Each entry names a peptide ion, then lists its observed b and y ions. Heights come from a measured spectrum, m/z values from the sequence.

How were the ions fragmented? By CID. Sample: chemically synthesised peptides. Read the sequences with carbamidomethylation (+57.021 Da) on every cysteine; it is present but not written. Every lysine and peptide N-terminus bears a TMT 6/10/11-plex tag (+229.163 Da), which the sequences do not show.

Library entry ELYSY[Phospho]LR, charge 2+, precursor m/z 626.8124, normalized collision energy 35
288.203 (30) <y2>
359.213 (370) <b1>
472.297 (330) <b2>
531.233 (70) <y3>
618.265 (1000) <y4>
635.360 (300) <b3>
722.392 (160) <b4>
781.328 (410) <y5>
894.412 (490) <y6>
965.422 (190) <b5>
1078.506 (380) <b6>

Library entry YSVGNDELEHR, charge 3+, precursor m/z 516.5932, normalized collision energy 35
156.593 (80) <y2++>
175.119 (200) <y1>
221.114 (30) <y3++>
277.656 (170) <y4++>
312.178 (580) <y2>
342.177 (210) <y5++>
393.234 (60) <b1>
399.691 (240) <y6++>
441.220 (840) <y3>
456.712 (190) <y7++>
480.266 (470) <b2>
485.223 (450) <y8++>
534.757 (30) <y9++>
554.305 (1000) <y4>
578.273 (80) <y10++>
579.334 (930) <b3>
636.355 (600) <b4>
683.347 (270) <y5>
687.330 (320) <b10++>
750.398 (340) <b5>
798.374 (230) <y6>
865.425 (370) <b6>
912.417 (20) <y7>
969.438 (50) <y8>
994.468 (300) <b7>
1107.552 (20) <b8>
1236.595 (40) <b9>

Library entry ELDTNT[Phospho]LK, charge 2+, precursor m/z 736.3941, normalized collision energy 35
359.213 (20) <b1>
376.276 (90) <y1>
472.297 (20) <b2>
489.360 (130) <y2>
587.324 (110) <b3>
670.374 (20) <y3>
688.371 (1000) <b4>
802.414 (20) <b5>
885.464 (170) <y5>
1000.491 (10) <y6>
1113.575 (10) <y7>

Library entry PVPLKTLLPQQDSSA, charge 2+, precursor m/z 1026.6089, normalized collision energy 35
426.291 (120) <b2>
507.205 (30) <y5>
604.413 (150) <b7++>
636.428 (30) <b4>
660.955 (250) <b8++>
709.481 (10) <b9++>
732.316 (420) <y7>
773.510 (110) <b10++>
837.540 (120) <b11++>
845.400 (90) <y8>
895.053 (770) <b12++>
938.569 (150) <b13++>
958.484 (10) <y9>
982.085 (100) <b14++>
993.686 (90) <b5>
1094.734 (70) <b6>
1207.818 (280) <b7>
1320.902 (1000) <b8>
1416.790 (30) <y11>
1417.955 (20) <b9>
1546.013 (20) <b10>
1626.926 (170) <y13>

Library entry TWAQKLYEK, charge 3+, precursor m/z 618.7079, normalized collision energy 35
188.642 (40) <y1++>
331.218 (320) <b1>
376.276 (570) <y1>
505.318 (490) <y2>
517.297 (240) <b2>
537.329 (740) <b5++>
569.865 (290) <y5++>
588.334 (240) <b3>
593.871 (600) <b6++>
633.895 (370) <y6++>
668.382 (810) <y3>
669.413 (600) <y7++>
675.403 (460) <b7++>
716.393 (200) <b4>
739.924 (1000) <b8++>
762.453 (990) <y8++>
781.466 (480) <y4>
1073.651 (30) <b5>
1138.724 (30) <y5>
1186.735 (30) <b6>
1266.782 (10) <y6>
1337.819 (10) <y7>
1349.798 (30) <b7>
1478.841 (10) <b8>
1523.899 (10) <y8>

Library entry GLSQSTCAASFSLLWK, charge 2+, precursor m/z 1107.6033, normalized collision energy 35
376.276 (470) <y1>
400.276 (160) <b2>
487.308 (200) <b3>
562.355 (1000) <y2>
615.366 (370) <b4>
675.439 (610) <y3>
702.398 (290) <b5>
756.908 (30) <y11++>
788.523 (270) <y4>
803.446 (260) <b6>
864.453 (20) <y13++>
875.555 (580) <y5>
963.477 (530) <b7>
964.511 (170) <y15++>
1022.624 (420) <y6>
1034.514 (840) <b8>
1109.656 (50) <y7>
1180.693 (500) <y8>
1192.583 (370) <b10>
1251.730 (360) <y9>
1339.651 (200) <b11>
1411.760 (360) <y10>
1426.683 (300) <b12>
1512.808 (290) <y11>
1539.767 (330) <b13>
1599.840 (350) <y12>
1652.852 (660) <b14>
1727.899 (90) <y13>
1814.931 (210) <y14>
1838.931 (210) <b15>
1928.015 (30) <y15>

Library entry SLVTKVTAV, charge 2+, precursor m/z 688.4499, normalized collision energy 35
317.202 (90) <b1>
430.286 (130) <b2>
494.334 (440) <b5++>
529.355 (260) <b3>
530.352 (70) <y8++>
543.868 (740) <b6++>
594.392 (1000) <b7++>
630.402 (950) <b4>
746.497 (70) <y5>
847.545 (250) <y6>
946.613 (140) <y7>
987.660 (20) <b5>
1059.698 (100) <y8>
1086.729 (20) <b6>

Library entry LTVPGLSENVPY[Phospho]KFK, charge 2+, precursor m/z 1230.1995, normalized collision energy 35
343.254 (40) <b1>
376.276 (70) <y1>
444.302 (390) <b2>
523.344 (60) <y2>
543.370 (1000) <b3>
640.423 (20) <b4>
697.445 (190) <b5>
717.402 (30) <y7++>
810.529 (280) <b6>
825.439 (40) <y9++>
880.602 (160) <y3>
881.981 (90) <y10++>
897.561 (170) <b7>
910.492 (610) <y11++>
959.018 (880) <y12++>
969.031 (100) <b13++>
1008.552 (200) <y13++>
1026.603 (240) <b8>
1042.565 (260) <b14++>
1059.076 (190) <y14++>
1123.632 (450) <y4>
1140.646 (930) <b9>
1220.684 (200) <y5>
1239.715 (360) <b10>
1319.753 (210) <y6>
1336.767 (60) <b11>
1433.796 (280) <y7>
1562.838 (50) <y8>
1579.797 (30) <b12>
1649.870 (230) <y9>
1762.954 (70) <y10>
1819.976 (510) <y11>
1917.029 (960) <y12>
1937.055 (50) <b13>

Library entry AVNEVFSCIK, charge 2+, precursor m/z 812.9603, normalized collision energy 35
301.207 (320) <b1>
376.276 (470) <y1>
400.276 (300) <b2>
489.360 (200) <y2>
514.319 (240) <b3>
643.361 (830) <b4>
649.390 (290) <y3>
736.422 (670) <y4>
742.430 (760) <b5>
883.491 (1000) <y5>
889.498 (420) <b6>
976.530 (180) <b7>
982.559 (650) <y6>
1111.602 (260) <y7>
1136.561 (210) <b8>
1225.645 (680) <y8>
1249.645 (300) <b9>
1324.713 (390) <y9>

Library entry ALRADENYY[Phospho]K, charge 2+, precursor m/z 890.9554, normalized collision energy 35
301.207 (20) <b1>
376.276 (90) <y1>
414.291 (40) <b2>
500.275 (20) <b7++>
570.393 (60) <b3>
581.806 (20) <b8++>
619.305 (50) <y2>
641.430 (60) <b4>
740.855 (100) <y9++>
756.457 (1000) <b5>
782.369 (100) <y3>
896.412 (40) <y4>
999.542 (60) <b7>
1025.454 (160) <y5>
1140.481 (80) <y6>
1162.605 (60) <b8>
1211.518 (100) <y7>
1367.619 (20) <y8>
1405.635 (60) <b9>
1480.703 (20) <y9>

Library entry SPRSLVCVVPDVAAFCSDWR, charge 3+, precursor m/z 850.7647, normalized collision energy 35
317.202 (20) <b1>
361.198 (320) <y2>
362.148 (70) <y5++>
385.740 (10) <b5++>
435.682 (20) <y6++>
515.289 (180) <b7++>
556.253 (10) <y9++>
563.257 (40) <y4>
564.823 (410) <b8++>
570.356 (10) <b3>
614.358 (1000) <b9++>
657.388 (10) <b4>
662.884 (120) <b10++>
711.827 (20) <y12++>
720.398 (620) <b11++>
723.288 (70) <y5>
761.361 (30) <y13++>
770.472 (190) <b5>
805.450 (220) <b13++>
840.969 (90) <b14++>
869.541 (30) <b6>
870.356 (130) <y6>
914.503 (70) <b15++>
941.393 (170) <y7>
994.518 (40) <b16++>
1012.431 (200) <y8>
1029.571 (30) <b7>
1038.034 (30) <b17++>
1095.548 (920) <b18++>
1111.499 (210) <y9>
1117.546 (40) <y19++>
1128.640 (110) <b8>
1188.588 (50) <b19++>
1226.526 (70) <y10>
1227.708 (340) <b9>
1323.579 (530) <y11>
1324.761 (320) <b10>
1422.647 (40) <y12>
1439.788 (20) <b11>

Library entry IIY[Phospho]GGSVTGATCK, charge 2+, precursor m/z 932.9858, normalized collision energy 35
343.254 (650) <b1>
376.276 (360) <y1>
433.734 (20) <y6++>
456.338 (430) <b2>
526.784 (10) <y8++>
536.306 (300) <y2>
637.354 (550) <y3>
699.368 (460) <b3>
705.320 (40) <y11++>
708.391 (210) <y4>
756.389 (150) <b4>
761.862 (40) <y12++>
765.413 (760) <y5>
813.411 (190) <b5>
866.460 (1000) <y6>
900.443 (690) <b6>
965.529 (220) <y7>
999.511 (120) <b7>
1052.561 (140) <y8>
1100.559 (60) <b8>
1109.582 (200) <y9>
1157.581 (40) <b9>
1166.604 (540) <y10>
1228.618 (280) <b10>
1329.665 (70) <b11>
1409.633 (350) <y11>
1489.696 (110) <b12>
1522.717 (440) <y12>

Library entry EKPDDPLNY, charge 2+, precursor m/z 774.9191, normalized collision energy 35
296.124 (20) <y2>
359.213 (30) <b1>
464.779 (270) <b4++>
506.261 (90) <y4>
522.292 (1000) <b5++>
570.819 (20) <b6++>
621.288 (40) <y5>
627.361 (110) <b7++>
684.382 (300) <b8++>
716.471 (40) <b2>
833.368 (20) <y7>
928.550 (100) <b4>
1043.577 (230) <b5>
1190.625 (10) <y8>
1253.714 (10) <b7>